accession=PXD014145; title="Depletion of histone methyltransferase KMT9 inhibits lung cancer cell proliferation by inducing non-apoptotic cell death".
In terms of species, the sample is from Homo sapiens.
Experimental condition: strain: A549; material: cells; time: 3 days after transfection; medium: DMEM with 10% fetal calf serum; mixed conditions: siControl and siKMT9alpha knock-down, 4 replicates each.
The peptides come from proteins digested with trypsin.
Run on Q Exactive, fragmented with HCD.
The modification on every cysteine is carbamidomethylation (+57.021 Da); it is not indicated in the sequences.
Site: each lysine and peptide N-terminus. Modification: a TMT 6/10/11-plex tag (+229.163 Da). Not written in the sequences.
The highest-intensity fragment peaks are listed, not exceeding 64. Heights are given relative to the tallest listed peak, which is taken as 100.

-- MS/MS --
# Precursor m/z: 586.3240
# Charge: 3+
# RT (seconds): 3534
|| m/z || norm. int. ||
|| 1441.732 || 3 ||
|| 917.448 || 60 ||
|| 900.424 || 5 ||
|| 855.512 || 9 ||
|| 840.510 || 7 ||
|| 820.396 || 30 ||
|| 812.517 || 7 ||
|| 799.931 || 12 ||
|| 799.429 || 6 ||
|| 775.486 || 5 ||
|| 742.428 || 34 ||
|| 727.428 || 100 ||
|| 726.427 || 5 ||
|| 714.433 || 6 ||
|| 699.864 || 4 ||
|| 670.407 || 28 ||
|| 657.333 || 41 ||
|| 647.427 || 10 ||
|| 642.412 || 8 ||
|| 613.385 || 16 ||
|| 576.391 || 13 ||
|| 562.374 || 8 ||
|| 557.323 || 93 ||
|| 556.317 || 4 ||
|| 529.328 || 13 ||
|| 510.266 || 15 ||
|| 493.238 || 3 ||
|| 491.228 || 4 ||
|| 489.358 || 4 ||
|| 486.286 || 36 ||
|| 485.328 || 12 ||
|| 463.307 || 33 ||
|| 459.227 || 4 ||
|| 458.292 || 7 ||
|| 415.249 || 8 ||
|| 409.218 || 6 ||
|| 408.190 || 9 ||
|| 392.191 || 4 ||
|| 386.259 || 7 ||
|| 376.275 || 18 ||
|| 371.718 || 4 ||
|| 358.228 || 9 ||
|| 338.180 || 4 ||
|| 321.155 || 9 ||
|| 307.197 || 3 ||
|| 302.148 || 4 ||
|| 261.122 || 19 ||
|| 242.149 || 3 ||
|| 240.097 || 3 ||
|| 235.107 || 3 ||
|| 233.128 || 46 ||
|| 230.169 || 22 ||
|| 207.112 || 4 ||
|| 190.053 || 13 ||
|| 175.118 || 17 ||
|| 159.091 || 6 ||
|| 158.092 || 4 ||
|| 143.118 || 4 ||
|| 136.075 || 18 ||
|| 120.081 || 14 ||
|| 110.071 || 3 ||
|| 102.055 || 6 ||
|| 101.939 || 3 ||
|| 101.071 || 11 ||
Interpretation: QGAAIGIPYFTAYR [0.99]
PTMs: only the fixed ones
Chemical formula: C80[13C]4H126N19[15N]O21
Theoretical neutral mass: 1755.9511 Da
Precursor error: -0.5 ppm
Intensity explained: 72%
Cleavages seen: 13 of 13
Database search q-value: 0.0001
Taxon: Homo sapiens
Measured neutral mass: 1755.950 Da
Residues whose order the peaks leave open: none
Assigned peaks: b6 = 727.428 | b4 = 557.323 | y7 = 917.448 | int PY-CO = 233.128 | y5 = 657.333 | b3 = 486.286 | y6 = 820.396 | b5 = 670.407 | cleaved tag = 230.169 | int PY = 261.122 | imm Y = 136.075 | y1 = 175.118 | y4 = 510.266 | imm F = 120.081 | a4 = 529.328 | imm Q = 101.071 | y2-NH3 = 321.155 | b1 = 358.228 | int PYF = 408.190 | a5 = 642.412 | b2 = 415.249 | a3 = 458.292 | b7 = 840.510 | a7 = 812.517 | y3 = 409.218 | y7-NH3 = 900.424 | y1-NH3 = 158.092 | y2 = 338.180 | y3-NH3 = 392.191 | y7^2 = 459.227 | int AY-CO = 207.112 | int AY = 235.107 | y4-NH3 = 493.238 | int AIG = 242.149
Looks chimeric with: GVVQELQQAISK (3+), giving y1 = 376.275 | b2 = 386.259 | y2 = 463.307 | b3 = 485.328 | y3 = 576.391 | b4 = 613.385 | y4 = 647.427 | b5 = 742.428 | y5 = 775.486 | b6 = 855.512